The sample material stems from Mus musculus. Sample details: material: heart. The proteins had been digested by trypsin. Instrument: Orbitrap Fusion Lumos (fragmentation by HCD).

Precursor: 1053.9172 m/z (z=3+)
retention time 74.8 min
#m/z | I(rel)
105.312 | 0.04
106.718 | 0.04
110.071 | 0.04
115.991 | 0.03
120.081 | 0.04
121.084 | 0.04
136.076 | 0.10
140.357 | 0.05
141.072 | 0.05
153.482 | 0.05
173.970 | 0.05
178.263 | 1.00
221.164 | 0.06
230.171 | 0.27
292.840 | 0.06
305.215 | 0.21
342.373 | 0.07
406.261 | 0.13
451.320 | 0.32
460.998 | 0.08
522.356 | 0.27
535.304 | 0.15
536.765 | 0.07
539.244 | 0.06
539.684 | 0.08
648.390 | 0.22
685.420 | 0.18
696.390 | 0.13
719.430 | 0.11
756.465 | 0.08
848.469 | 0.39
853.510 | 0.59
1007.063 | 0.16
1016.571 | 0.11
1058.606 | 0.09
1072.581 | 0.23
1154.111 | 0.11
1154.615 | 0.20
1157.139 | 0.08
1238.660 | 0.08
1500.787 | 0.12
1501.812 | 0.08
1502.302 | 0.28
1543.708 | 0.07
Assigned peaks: 451.320 (y1 +K[TMTpro]); 522.356 (y2 +A); 685.420 (y3 +Y); 756.465 (y4 +A); 853.510 (y5 +P); 1016.571 (y6 +Y); 406.261 (b1 +[TMTpro]-T); 535.304 (b2 +E); 648.390 (b3 +L); 719.430 (b4 +A); 848.469 (b5 +E); 1058.606 (b7 +PI); 1007.063 (b16++); 1072.581 (b17++ +M); 1154.111 (b18++ +Y); 136.076 (imm(Y)); 305.215 (whole tag); 1154.615 (b18++ isotope)
First choice: [TMTpro]-TELAEPIAIRPTSETVMYPAYAK[TMTpro]
Chance of being right: 99%
Mods: a TMTpro tag on the N-terminus and a TMTpro tag on K23
Calculated monoisotopic mass: 3158.7183 Da
Mass error: +3.6 ppm
Explained intensity: 55%
Protein match: Bifunctional glutamate/proline--tRNA ligase (Eprs1, Q8CGC7)